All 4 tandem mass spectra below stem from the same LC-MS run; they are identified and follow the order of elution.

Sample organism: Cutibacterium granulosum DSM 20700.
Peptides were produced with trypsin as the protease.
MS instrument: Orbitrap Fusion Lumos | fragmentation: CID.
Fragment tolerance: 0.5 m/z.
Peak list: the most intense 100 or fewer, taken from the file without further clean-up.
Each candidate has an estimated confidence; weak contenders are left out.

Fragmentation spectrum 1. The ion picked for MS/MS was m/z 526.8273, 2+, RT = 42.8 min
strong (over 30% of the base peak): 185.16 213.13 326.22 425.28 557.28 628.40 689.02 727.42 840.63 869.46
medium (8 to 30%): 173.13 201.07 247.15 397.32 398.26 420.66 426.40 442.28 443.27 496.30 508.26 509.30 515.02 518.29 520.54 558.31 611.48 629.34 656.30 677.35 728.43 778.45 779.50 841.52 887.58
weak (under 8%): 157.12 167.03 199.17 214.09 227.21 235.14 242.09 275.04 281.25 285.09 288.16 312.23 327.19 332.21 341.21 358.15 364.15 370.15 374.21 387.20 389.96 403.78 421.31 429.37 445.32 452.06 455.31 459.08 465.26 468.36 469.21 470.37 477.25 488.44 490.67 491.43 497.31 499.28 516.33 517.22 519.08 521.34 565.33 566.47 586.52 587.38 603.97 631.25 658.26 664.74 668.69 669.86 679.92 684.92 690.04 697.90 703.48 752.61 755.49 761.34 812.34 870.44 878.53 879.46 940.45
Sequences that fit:
- VLLVADPAVR | 99%
Assigned peaks: 157.12 is y1-18, 185.16 is a2, 213.13 is b2, 326.22 is b3, 397.32 is a4, 420.66 is y8^2+, 425.28 is b4, 426.40 is b4 isotope, 442.28 is y4, 443.27 is y4 isotope, 496.30 is b5, 497.31 is b5 isotope, 557.28 is y5, 558.31 is y5 isotope, 611.48 is b6, 628.40 is y6, 629.34 is y6 isotope, 727.42 is y7, 728.43 is y7 isotope, 779.50 is b8, 840.63 is y8, 841.52 is y8 isotope, 878.53 is b9

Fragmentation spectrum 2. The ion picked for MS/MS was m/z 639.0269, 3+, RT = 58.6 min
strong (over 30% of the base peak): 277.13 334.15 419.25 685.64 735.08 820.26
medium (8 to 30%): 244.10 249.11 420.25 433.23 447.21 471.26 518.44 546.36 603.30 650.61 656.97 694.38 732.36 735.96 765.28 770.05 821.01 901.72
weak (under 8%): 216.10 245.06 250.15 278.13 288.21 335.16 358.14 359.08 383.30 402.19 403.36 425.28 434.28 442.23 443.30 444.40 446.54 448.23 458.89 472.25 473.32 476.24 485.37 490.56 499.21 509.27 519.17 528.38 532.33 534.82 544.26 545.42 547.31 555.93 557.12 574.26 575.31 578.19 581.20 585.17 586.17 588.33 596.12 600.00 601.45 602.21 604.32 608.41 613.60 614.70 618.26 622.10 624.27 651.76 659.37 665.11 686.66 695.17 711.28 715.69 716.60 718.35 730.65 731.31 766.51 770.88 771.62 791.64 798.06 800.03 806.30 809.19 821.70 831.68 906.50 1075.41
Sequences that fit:
- IYGIVGDSLNPVVDAVRK | 99%
Assigned peaks: 249.11 is a2, 277.13 is b2, 334.15 is b3, 419.25 is a4, 447.21 is b4, 448.23 is b4 isotope, 473.32 is y4, 546.36 is b5, 547.31 is b5 isotope, 555.93 is y10^2+, 603.30 is b6, 604.32 is b6 isotope, 656.97 is y12^2+, 685.64 is y13^2+, 735.08 is y14^2+, 820.26 is y16^2+, 901.72 is y17^2+

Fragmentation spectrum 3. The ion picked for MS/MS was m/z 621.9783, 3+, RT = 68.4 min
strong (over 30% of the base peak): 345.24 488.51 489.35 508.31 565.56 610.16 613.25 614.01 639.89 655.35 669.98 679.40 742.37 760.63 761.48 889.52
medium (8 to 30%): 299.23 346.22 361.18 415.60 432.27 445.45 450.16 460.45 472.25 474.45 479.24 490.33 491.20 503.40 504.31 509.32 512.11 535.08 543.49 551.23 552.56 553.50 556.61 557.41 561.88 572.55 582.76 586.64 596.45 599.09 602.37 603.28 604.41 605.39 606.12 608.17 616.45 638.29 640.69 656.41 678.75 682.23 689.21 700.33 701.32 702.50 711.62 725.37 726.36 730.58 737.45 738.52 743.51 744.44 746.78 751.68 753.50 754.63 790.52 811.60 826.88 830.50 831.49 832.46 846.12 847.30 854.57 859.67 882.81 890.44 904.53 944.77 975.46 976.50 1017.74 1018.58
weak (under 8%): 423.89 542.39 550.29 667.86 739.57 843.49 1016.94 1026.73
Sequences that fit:
- HVGTFGTFGAFSFYPTK | 90%
Assigned peaks: 345.24 is y3, 488.51 is b10^2+, 508.31 is y4, 542.39 is b5, 561.88 is b11^2+, 605.39 is b12^2+, 638.29 is y5-17, 655.35 is y5, 656.41 is y5 isotope, 669.98 is b13-18^2+, 700.33 is b7, 725.37 is y6-17, 742.37 is y6, 743.51 is y6 isotope, 760.63 is b14^2+, 859.67 is b16^2+, 889.52 is y7, 890.44 is y7 isotope, 904.53 is b9, 975.46 is b10, 976.50 is b10 isotope

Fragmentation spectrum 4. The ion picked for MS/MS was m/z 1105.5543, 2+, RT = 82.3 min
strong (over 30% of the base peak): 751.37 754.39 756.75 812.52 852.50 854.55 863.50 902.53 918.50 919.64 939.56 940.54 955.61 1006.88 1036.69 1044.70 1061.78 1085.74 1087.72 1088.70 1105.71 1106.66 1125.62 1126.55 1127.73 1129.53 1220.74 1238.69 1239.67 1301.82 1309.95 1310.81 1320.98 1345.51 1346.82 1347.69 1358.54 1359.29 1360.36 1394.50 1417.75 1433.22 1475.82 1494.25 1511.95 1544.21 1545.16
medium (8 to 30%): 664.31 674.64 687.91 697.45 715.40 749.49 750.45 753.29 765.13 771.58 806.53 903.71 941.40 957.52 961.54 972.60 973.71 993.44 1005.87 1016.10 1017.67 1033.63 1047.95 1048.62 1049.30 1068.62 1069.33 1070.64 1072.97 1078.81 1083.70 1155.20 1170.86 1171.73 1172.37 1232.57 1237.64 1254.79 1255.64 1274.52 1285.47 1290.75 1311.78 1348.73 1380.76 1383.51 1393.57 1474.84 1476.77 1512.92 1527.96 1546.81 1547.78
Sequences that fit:
- FAGGPSEALAALSVSTQFDWR | 90%
Assigned peaks: 751.37 is y5, 812.52 is b9-18, 852.50 is y6, 939.56 is y7, 940.54 is y7 isotope, 972.60 is b11, 1085.74 is b12, 1125.62 is y9, 1238.69 is y10, 1239.67 is y10 isotope, 1309.95 is y11, 1310.81 is y11 isotope, 1380.76 is y12